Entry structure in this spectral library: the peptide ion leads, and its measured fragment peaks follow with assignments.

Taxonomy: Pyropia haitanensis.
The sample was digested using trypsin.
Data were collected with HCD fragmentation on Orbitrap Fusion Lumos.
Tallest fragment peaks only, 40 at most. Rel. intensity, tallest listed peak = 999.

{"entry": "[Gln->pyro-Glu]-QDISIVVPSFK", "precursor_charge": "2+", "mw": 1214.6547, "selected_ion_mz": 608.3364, "mz": [120.080,127.228,129.103,136.075,173.129,175.119,178.225,178.261,201.124,217.144,265.119,294.185,312.157,340.150,381.216,388.233,409.175,427.188,459.268,460.265,478.267,494.262,522.254,573.302,577.336,578.327,599.771,600.274,635.759,636.754,644.763,676.407,687.346,701.312,748.346,789.478,806.372,806.884,815.354,876.529], "ab": [81,44,44,84,132,94,566,92,124,54,80,109,159,95,84,80,394,216,135,92,999,68,309,129,242,81,77,89,322,182,346,479,137,82,99,117,76,98,133,110], "ion": ["immonium F","","y1-H2O","","int IS-CO","","","","int IS","","","y2","a3","b3","y3","","b4-H2O","b4","","y4-H2O","y4","","b5-H2O","","y5","","","","","","","y6","","","","y7","","","","y8"]}
Confidence in the match: very strong

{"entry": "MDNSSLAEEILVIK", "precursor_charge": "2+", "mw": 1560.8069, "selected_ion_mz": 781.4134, "mz": [136.076,147.112,178.206,178.246,201.074,202.083,219.081,230.076,247.075,260.198,299.092,317.115,330.133,359.267,361.119,369.109,443.220,448.155,472.353,517.180,542.285,556.302,584.329,585.440,625.313,630.259,655.370,704.316,714.474,715.498,756.417,843.519,844.498,914.561,1027.641,1114.671,1201.704,1202.682,1315.752,1430.785], "ab": [104,200,133,266,113,165,162,94,488,369,91,93,127,210,256,89,175,102,337,103,108,311,158,90,90,94,267,194,195,93,105,443,165,999,451,461,235,140,123,106], "ion": ["","y1","","","","int NS","a2","int DN","b2","y2","","","int AEE","y3","b3","","","b4","y4","b5-H2O","","","","y5","","b6-H2O","","","y6","","","y7","","y8","y9","y10","y11","","y12","y13"]}
Confidence in the match: very strong

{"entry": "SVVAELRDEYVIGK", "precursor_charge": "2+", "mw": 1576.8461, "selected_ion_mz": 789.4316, "mz": [136.075,147.113,159.112,178.226,186.123,187.108,204.134,286.180,317.219,581.801,696.368,696.902,722.348,732.378,759.352,780.350,780.887,870.476,888.471,949.462,976.483,999.517,1020.453,1048.547,1075.526,1092.613,1106.519,1134.573,1162.589,1221.640,1233.663,1261.653,1292.697,1346.743,1374.731,1391.759,1392.730,1431.765,1432.750,1450.760], "ab": [179,187,207,393,110,247,765,74,445,69,86,74,137,106,61,95,68,81,78,113,84,426,86,126,98,132,85,69,653,98,574,999,220,336,557,156,91,178,109,78], "ion": ["immonium Y","y1","a2","","y2-H2O","b2","y2","b3","y3","b10(2+)","y12(2+)","","","","","","","b8","","","","b9","","","","y9","","","b10","y10","a11","b11","y11","a12","b12","y12","","b13","",""]}
Confidence in the match: very strong